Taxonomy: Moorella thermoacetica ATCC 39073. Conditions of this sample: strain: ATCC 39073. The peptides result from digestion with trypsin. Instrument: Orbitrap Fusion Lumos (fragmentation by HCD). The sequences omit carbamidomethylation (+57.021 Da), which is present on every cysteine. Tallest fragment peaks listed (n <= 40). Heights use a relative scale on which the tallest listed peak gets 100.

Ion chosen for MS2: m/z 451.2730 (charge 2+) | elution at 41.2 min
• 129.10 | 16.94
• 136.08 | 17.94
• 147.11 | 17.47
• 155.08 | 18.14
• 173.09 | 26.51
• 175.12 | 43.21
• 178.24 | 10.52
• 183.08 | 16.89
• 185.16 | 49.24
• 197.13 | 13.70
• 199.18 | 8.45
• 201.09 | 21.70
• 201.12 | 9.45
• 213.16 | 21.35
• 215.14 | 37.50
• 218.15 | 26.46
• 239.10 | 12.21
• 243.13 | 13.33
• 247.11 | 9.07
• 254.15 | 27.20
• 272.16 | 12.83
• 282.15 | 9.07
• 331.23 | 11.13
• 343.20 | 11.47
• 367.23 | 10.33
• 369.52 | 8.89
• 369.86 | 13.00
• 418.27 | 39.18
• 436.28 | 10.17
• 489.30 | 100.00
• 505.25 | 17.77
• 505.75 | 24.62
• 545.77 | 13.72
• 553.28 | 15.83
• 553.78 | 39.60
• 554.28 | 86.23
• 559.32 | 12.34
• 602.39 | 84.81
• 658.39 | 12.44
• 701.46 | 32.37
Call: EAVLASLAK
Confidence: confident, 99%
Competing matches: none in contention
Mods: none
Molecular formula: C40H72N10O13
Intensity explained: 52%
Bonds covered: 7 of 8
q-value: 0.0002
Precursor neutral mass: 900.531 Da
Ion assignments:
147.11  y1+
218.15  y2+
331.23  y3+
418.27  y4+
489.30  y5+
602.39  y6+
701.46  y7+
201.09  b2+
129.10  y1-H2O+
201.12  y2-NH3+
183.08  b2-H2O+
282.15  b3-H2O+
173.09  a2+
272.16  a3+
185.16  internal-VL-CO
213.16  internal-VL
343.20  internal-ASLA